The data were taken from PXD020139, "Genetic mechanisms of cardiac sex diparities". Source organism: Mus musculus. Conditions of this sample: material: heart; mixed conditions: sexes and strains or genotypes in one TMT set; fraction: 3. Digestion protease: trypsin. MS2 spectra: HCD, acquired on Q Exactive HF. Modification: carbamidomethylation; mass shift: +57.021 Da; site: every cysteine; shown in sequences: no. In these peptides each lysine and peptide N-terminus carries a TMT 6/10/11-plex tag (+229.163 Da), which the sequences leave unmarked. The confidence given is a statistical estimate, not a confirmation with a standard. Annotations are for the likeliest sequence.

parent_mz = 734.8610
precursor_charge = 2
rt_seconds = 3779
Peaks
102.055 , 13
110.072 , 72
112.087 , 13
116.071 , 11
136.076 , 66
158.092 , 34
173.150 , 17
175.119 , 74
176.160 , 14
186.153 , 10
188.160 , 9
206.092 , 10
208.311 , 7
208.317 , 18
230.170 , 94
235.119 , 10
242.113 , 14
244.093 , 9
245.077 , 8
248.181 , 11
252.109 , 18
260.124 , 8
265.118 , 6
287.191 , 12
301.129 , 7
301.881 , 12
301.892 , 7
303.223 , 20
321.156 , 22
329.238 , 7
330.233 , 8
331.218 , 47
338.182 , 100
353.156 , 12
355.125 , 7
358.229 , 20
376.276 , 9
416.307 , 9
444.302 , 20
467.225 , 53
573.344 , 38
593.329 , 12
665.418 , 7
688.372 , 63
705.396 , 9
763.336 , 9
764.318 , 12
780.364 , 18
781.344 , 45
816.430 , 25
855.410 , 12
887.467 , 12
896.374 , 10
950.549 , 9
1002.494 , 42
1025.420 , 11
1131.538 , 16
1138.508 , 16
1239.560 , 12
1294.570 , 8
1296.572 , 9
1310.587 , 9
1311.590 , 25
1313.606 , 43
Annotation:
y(1) +R 175.119
y(2) +Y 338.182
y(3) +E 467.225
y(6) +QAN(+0.98) 781.344
y(7) +D 896.374
y(8) +E 1025.420
y(9) +L 1138.508
b(1) +T 331.218
b(2) +L 444.302
b(3) +E 573.344
b(4) +D 688.372
b(5) +Q 816.430
b(6) +A 887.467
b(7) +N(+0.98) 1002.494
b(8) +E 1131.538
y(1)-NH3 158.092
y(2)-NH3 321.156
y(6)-H2O 763.336
y(6)-NH3 764.318
a(1) 303.223
a(2) 416.307
internal DQ 244.093
internal ED 245.077
imm. E 102.055
imm. R-NH3 112.087
imm. Y 136.076
cleaved tag 230.170
Rank 1: TLEDQAN(+0.98)EYR 99%
Modified residues: deamidation on N7
Formula: C59[13C]4H98N15[15N]O24
Matched intensity: 63%
Bonds covered: 9 of 9
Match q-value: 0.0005
Protein's organism: Mus musculus
Precursor neutral mass: 1467.707 Da
Order not shown by the fragments: none